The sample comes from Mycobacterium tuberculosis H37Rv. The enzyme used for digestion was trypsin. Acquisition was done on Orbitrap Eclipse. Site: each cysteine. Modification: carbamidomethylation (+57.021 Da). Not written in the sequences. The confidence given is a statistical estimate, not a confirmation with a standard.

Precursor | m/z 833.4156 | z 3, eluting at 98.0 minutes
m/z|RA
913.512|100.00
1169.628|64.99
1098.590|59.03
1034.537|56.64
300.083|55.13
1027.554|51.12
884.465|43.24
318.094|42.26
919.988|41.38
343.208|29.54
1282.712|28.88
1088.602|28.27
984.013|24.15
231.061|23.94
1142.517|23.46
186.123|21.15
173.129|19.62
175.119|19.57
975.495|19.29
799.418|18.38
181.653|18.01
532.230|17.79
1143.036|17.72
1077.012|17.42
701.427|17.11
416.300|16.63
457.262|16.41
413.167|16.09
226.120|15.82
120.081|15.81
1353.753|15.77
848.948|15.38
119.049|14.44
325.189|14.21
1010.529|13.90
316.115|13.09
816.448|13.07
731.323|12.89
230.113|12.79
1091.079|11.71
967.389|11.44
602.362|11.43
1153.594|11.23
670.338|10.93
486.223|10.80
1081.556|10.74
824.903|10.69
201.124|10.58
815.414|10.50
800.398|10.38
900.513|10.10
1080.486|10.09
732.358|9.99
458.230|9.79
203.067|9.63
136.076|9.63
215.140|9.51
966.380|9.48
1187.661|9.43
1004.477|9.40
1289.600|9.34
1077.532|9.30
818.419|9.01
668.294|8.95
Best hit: DDSLTQAAVDEALAANPDVADKIR
Conf.: 99%
Next best: none in contention
Mods: none | Formula: C104H172N30O41 | Calculated mass: 2497.2296 Da | Precursor mass error: -1.9 ppm | Intensity explained: 68% | Protein: Aspartyl/glutamyl-tRNA(Asn/Gln) amidotransferase subunit B (gatB, P9WN61) | Residues: 448-471 | Species: Mycobacterium tuberculosis | Order not shown by the fragments: D10-E11, P17-D18, A20-D21, K22-I23
Peak annotations: 175.119 (y(1)), 416.300 (y(3)), 602.362 (y(5)), 701.427 (y(6)), 913.512 (y(8)), 457.262 (y(8)++), 1027.554 (y(9)), 1098.590 (y(10)), 1169.628 (y(11)), 1282.712 (y(12)), 1353.753 (y(13)), 799.418 (y(15)++), 848.948 (y(16)++), 884.465 (y(17)++), 919.988 (y(18)++), 984.013 (y(19)++), 1034.537 (y(20)++), 1091.079 (y(21)++), 231.061 (b(2)), 318.094 (b(3)), 532.230 (b(5)), 731.323 (b(7)), 1010.529 (y(9)-NH3), 1081.556 (y(10)-NH3), 975.495 (y(19)-NH3++), 300.083 (b(3)-H2O), 413.167 (b(4)-H2O), 203.067 (a(2)), 173.129 (internal SL-CO), 201.124 (internal SL), 215.140 (internal LT), 230.113 (internal TQ), 316.115 (internal DEA)